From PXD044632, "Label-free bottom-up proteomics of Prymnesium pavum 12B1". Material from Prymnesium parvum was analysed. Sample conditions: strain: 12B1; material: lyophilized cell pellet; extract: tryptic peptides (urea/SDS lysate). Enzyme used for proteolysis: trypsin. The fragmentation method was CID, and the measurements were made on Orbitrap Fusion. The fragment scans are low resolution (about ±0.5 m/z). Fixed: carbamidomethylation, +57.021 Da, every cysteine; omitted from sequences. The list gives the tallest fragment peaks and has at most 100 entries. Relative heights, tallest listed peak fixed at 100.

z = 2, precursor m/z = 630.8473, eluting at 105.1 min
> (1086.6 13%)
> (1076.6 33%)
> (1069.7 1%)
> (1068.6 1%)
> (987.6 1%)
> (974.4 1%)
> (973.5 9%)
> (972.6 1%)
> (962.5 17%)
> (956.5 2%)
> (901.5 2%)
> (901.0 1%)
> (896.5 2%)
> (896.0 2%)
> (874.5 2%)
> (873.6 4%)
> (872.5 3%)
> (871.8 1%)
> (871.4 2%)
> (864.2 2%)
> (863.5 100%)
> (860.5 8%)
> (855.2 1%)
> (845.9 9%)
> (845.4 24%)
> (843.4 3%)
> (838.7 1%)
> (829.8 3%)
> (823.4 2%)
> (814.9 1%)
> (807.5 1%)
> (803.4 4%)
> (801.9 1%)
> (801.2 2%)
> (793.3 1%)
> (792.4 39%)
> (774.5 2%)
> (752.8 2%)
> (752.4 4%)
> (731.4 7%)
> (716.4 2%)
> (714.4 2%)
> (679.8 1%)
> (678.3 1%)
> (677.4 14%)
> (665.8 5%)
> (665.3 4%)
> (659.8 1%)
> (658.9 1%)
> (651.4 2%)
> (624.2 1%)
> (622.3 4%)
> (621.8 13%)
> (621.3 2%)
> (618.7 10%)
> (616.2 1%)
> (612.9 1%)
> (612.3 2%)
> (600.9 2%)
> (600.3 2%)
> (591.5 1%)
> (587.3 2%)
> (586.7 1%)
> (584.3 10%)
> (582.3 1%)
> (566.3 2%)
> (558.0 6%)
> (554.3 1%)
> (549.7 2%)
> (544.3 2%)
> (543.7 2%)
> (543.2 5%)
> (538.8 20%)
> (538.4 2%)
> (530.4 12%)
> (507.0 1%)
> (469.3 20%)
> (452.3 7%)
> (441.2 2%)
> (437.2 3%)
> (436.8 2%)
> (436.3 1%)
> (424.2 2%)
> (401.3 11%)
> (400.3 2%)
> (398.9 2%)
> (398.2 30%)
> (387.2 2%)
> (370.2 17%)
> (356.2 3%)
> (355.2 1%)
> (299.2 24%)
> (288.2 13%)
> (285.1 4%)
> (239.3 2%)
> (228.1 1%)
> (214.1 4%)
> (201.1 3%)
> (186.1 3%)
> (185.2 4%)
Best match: AINVADFELLR, probability 0.99
Modified residues: none; Molecular formula: C57H93N15O17; Monoisotopic mass: 1259.6874 Da; Error: -5.8 ppm; Intensity explained: 72%; Species: Prymnesium parvum; Measured neutral mass: 1259.680 Da; Residues whose order the peaks leave open: A1-I2
Peak identities:
863.5: y7
792.4: y6
1076.6: y9
398.2: b4
299.2: b3
845.4: y7-H2O
469.3: b5
538.8: y9^2
370.2: a4
962.5: y8
677.4: y5
288.2: y2
1086.6: b10
621.8: p-H2O^2
530.4: y4
401.3: y3
584.3: b6
973.5: b9
860.5: b8
452.3: b5-NH3
731.4: b7
185.2: b2
843.4: b8-NH3
678.3: y5 13C
793.3: y6 13C
974.4: b9 13C